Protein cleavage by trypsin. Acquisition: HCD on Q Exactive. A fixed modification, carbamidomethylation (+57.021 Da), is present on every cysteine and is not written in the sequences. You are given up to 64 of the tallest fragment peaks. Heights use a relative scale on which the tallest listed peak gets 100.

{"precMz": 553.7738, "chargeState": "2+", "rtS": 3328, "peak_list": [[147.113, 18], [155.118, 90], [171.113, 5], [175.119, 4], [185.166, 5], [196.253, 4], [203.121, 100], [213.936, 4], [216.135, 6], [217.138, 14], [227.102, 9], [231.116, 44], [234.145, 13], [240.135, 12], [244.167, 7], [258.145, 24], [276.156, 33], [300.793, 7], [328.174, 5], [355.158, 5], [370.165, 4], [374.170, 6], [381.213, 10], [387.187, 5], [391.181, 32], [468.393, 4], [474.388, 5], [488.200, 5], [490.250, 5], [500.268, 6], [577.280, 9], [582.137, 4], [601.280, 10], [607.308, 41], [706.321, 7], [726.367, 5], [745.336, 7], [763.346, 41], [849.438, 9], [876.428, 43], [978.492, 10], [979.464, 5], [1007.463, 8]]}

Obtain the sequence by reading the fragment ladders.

The precursor's neutral mass is 1105.533 Da, given m/z 553.7738 and charge 2+.

y ladder from the C-terminus, baseline water + proton = 19.018:
y1 147.113: +128.095 = K
y2 276.156: +129.043 = E
y3 391.181: +115.025 = D
y4 490.250: +99.069 = V
y5 577.280: +87.030 = S
y6 706.321: +129.041 = E
y7 763.346: +57.025 = G
y8 876.428: +113.082 = L/I
y9 1007.463: +131.035 = M
How far from the last y ion to MH+? 99.08 = V

Matched to VMIGESVDEK, 1105.533 Da calc. The mass differences alone cannot distinguish L from I.

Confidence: 99%
Identified fragments:
203.12 a2
231.12 b2
876.43 y8
763.35 y7
276.16 y2
391.18 y3
258.15 y2-H2O
147.11 y1
577.28 y5
1007.46 y9
706.32 y6
745.34 y7-H2O
490.25 y4
171.11 int IG
Probably mixed in: KEEIPEFSK/2 at m/z 553.79, with y2 234.15, y3 381.21, b3 387.19, b4 500.27, y5 607.31, b6 726.37, y7 849.44